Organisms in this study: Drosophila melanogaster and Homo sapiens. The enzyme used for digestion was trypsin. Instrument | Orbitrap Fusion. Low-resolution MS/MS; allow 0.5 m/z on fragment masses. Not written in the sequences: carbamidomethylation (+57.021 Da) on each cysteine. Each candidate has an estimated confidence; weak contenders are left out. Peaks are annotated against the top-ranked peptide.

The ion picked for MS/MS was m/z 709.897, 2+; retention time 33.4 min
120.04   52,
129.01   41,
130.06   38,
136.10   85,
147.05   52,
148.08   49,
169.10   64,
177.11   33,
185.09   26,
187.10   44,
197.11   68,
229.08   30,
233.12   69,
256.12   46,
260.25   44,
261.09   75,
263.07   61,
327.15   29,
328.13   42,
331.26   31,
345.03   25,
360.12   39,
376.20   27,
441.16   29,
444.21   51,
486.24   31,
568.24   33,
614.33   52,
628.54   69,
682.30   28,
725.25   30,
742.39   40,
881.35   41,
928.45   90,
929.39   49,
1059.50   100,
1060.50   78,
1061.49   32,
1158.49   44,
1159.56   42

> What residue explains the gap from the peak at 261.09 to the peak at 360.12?
gap=99.03; residue=valine (V); residue mass=99.07

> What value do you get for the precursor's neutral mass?
Using (m/z − 1.00728) × 2, the mass is 1417.779 Da.

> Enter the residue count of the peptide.
It has 12 residues.

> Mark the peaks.
- 129.01: y1-H2O
- 147.05: y1
- 233.12: a2
- 260.25: y2
- 261.09: b2
- 331.26: y3
- 360.12: b3
- 444.21: y4
- 614.33: y6
- 628.54: y11^2
- 742.39: y7
- 928.45: y8
- 929.39: y8 iso1
- 1059.50: y9
- 1060.50: y9 iso1
- 1158.49: y10

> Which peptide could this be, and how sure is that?
YPVMWQGLLALK, probability 99%